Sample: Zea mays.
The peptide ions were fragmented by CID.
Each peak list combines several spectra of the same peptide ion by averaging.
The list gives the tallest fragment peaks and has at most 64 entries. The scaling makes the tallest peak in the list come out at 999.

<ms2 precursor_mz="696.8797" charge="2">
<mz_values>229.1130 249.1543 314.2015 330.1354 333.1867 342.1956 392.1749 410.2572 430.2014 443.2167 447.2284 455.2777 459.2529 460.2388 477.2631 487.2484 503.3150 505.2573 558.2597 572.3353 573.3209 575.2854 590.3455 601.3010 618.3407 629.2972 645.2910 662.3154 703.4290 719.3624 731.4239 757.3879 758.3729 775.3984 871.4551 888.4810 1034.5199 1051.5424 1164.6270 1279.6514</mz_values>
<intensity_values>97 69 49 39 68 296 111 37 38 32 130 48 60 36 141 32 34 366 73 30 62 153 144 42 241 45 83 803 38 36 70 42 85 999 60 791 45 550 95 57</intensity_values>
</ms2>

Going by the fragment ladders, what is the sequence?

A neutral mass of 1391.745 Da follows from the precursor at m/z 696.8797 with charge 2+.

Beginning at water plus a proton (19.018), read the y ions from the C-terminus:
y2 333.1867: +314.1689 = possibly K + W
y3 447.2284: +114.0417 = N
y4 575.2854: +128.0570 = Q
y5 662.3154: +87.0300 = S
y6 775.3984: +113.0830 = L/I
y7 888.4810: +113.0826 = L/I
y8 1051.5424: +163.0614 = Y
y9 1164.6270: +113.0846 = L/I
y10 1279.6514: +115.0244 = D
From the last y ion to the whole peptide (MH+): 113.10 = L/I

b-ion ladder, read starting at the N-terminus, from a single proton (1.007):
b2 229.1130: +228.1057 = possibly D + L/I, or E + V, or M + P, or N + N
b3 342.1956: +113.0826 = L/I
b4 505.2573: +163.0617 = Y
b5 618.3407: +113.0834 = L/I
b6 731.4239: +113.0832 = L/I

These steps get as far as LDLYLLSQN[gap 314.1689], leaving the gaps open. L = Leu or Ile.

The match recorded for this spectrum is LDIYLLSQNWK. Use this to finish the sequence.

314.1689: WK, 314.174 by calculation
Calculated mass 1391.745 Da; observed 1391.745 Da.

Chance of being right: 0.99
What each peak is:
* 229.1130 = b2
* 314.2015 = a3
* 330.1354 = SQN internal
* 333.1867 = y2
* 342.1956 = b3
* 392.1749 = DIY internal
* 430.2014 = y3-NH3
* 443.2167 = LSQN internal
* 447.2284 = y3
* 477.2631 = a4
* 487.2484 = b4-H2O
* 503.3150 = IYLL internal
* 505.2573 = b4
* 558.2597 = y4-NH3
* 575.2854 = y4
* 590.3455 = a5
* 618.3407 = b5
* 645.2910 = y5-NH3
* 662.3154 = y5
* 703.4290 = a6
* 731.4239 = b6
* 757.3879 = y6-H2O
* 758.3729 = y6-NH3
* 775.3984 = y6
* 871.4551 = y7-NH3
* 888.4810 = y7
* 1034.5199 = y8-NH3
* 1051.5424 = y8
* 1164.6270 = y9
* 1279.6514 = y10